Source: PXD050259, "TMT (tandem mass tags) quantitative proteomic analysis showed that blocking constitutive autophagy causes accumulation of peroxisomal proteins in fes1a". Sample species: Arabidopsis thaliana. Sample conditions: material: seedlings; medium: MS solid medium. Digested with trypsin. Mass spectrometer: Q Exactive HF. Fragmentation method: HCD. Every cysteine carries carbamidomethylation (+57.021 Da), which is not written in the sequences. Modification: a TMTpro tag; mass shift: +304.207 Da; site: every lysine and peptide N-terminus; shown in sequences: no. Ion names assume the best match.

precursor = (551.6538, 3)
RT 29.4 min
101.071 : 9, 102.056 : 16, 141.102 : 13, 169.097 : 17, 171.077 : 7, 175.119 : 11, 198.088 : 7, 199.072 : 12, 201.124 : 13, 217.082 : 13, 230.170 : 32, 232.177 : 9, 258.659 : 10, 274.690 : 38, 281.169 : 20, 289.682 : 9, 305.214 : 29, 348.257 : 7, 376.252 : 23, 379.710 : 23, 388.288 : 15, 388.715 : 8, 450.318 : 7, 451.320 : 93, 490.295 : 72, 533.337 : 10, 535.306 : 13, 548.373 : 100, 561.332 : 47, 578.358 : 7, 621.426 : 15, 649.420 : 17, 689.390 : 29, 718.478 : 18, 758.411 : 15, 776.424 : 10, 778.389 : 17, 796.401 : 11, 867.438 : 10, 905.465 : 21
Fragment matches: y1 = 451.320, y2 = 548.373, y2++ = 274.690, y3 = 649.420, b1 = 376.252, b2 = 490.295, b3 = 561.332, b4 = 689.390, b5 = 776.424, b6 = 905.465, b5-H2O = 758.411, a1 = 348.257, a3 = 533.337, internal SE-H2O = 199.072, internal VT = 201.124, internal SE = 217.082, Q immonium = 101.071, E immonium = 102.056, intact tag = 305.214
Proposed peptide: ANAQSEVTPK
Confidence: firm, 99%
Not ruled out: none found
Molecular formula: C59[13C]14H123N15[15N]4O23
Monoisotopic mass: 1651.9390 Da
Precursor mass error: +0.3 ppm
Matched intensity: 67%
Observed mass: 1651.940 Da
Order not shown by the fragments: none
Another precursor seems to contribute: TESSSAAPAVK, 3+, precursor 552.65. Ions: b2 = 535.306, y3 = 621.426, y4 = 718.478, b5 = 796.401, b6 = 867.438